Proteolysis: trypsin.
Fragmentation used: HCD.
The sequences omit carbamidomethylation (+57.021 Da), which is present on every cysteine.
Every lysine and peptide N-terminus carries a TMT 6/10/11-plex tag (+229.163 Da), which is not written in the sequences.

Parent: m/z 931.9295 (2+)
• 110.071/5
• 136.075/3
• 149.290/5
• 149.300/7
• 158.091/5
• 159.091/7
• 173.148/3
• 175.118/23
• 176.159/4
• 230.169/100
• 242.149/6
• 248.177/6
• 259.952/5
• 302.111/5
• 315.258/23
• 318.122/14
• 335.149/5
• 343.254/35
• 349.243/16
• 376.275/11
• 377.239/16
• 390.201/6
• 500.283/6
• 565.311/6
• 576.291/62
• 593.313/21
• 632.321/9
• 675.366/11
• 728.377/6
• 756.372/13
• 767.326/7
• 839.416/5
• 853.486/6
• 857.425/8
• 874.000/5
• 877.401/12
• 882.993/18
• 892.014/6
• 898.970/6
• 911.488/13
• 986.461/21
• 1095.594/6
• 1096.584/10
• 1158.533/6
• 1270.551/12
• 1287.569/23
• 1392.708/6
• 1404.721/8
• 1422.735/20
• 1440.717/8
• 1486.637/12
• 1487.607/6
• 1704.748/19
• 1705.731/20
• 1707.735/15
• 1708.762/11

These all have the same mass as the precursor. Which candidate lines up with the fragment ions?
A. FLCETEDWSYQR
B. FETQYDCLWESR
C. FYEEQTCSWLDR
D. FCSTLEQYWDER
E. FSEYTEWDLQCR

Pick E, FSEYTEWDLQCR. How many b and y ions match? 3 for A, 3 for B, 3 for C, 3 for D and 12 for E.

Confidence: secure
Peak identities: intact tag (230.17), y4 (576.29), b8 (1287.57), y1 (175.12), b3 (593.31), b6 (986.46), b1 (377.24), a1 (349.24), y2-NH3 (318.12), b4 (756.37), y6 (877.40), y9 (1270.55), y11 (1486.64), b5 (857.43), imm W (159.09), a3 (565.31), a4 (728.38), y2 (335.15), b5-H2O (839.42), y1-NH3 (158.09), imm Y (136.08)